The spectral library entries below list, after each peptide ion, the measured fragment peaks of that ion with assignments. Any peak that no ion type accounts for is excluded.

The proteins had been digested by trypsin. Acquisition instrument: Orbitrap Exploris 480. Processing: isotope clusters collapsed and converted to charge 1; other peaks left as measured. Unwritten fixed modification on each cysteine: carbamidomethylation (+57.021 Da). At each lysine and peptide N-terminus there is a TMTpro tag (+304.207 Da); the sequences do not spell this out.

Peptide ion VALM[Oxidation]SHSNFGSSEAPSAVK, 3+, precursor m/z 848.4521
[110.071, 27] immonium H
[305.214, 14] intact tag
[404.282, 11] b1
[451.319, 39] y1
[475.320, 11] b2
[550.388, 13] y2
[588.403, 9] b3
[621.422, 15] y3
[671.440, 8] b4-CH4SO
[682.849, 13] b10^2
[735.436, 7] b4
[805.508, 100] y5
[876.548, 11] y6
[1307.670, 32] b9
How sure: 0.99